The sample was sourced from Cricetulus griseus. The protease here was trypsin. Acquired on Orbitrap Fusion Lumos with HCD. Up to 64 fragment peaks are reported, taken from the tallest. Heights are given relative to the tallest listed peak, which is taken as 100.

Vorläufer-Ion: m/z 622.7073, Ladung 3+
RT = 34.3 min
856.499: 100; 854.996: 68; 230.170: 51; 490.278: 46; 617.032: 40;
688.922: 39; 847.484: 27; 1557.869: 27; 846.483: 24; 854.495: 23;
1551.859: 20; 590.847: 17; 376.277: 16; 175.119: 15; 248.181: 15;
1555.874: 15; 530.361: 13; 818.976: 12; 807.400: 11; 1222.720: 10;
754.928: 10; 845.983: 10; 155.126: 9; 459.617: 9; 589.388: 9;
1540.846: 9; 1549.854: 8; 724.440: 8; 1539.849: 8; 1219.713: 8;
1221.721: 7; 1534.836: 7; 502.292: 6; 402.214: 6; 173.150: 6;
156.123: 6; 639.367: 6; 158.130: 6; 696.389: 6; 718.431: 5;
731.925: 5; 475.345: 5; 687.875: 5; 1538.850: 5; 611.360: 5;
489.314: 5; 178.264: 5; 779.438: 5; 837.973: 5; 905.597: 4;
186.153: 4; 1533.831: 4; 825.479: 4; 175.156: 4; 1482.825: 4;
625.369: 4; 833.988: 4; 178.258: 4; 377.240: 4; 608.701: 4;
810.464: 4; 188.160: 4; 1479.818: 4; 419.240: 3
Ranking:
1. [+229.1629]-FK[+229.1629]EREENVK[+229.1629] | near certain
Chemical formula: C75[13C]12H143N18[15N]3O23
Bond coverage: 6 of 8
Precursor neutral mass: 1865.100 Da
What each peak is: 376.28 -> y1 +K[+229.1629] | 475.35 -> y2 +V | 589.39 -> y3 +N | 718.43 -> y4 +E | 502.29 -> y6²⁺ +RE | 377.24 -> b1 +[+229.1629]-F | 639.37 -> b6²⁺ | 696.39 -> b7²⁺ +N | 687.88 -> b7-NH3²⁺ | 617.03 -> precursor-NH3³⁺ | 230.17 -> intact tag